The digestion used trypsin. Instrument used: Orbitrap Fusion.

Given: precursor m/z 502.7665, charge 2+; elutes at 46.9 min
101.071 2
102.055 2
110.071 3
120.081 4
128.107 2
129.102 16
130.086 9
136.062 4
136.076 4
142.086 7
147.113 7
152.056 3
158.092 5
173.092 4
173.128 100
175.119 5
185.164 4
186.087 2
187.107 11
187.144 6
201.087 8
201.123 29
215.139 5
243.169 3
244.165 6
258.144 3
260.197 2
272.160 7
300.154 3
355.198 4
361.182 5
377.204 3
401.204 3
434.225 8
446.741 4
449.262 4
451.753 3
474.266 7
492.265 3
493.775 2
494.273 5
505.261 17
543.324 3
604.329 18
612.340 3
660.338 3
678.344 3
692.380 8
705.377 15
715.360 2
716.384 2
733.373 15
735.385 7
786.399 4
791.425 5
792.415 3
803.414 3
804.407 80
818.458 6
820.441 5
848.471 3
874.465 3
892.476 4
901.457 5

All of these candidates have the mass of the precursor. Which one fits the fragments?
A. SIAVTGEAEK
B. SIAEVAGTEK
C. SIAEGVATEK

SIAEVAGTEK (B). Matched b and y ions per candidate: 5 for A, 10 for B and 8 for C.

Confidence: very high, 99%
Interpreted peaks:
173.128,a2
804.407,y8
201.123,b2
604.329,y6
505.261,y5
129.102,y1-H2O
733.373,y7
130.086,y1-NH3
434.225,y4
201.087,int. AE
272.160,b3
147.113,y1
244.165,a3
173.092,int. AE-CO
786.399,y8-H2O
377.204,y3
300.154,int. AEV
401.204,b4
258.144,y2-H2O
102.055,imm E
715.360,y7-H2O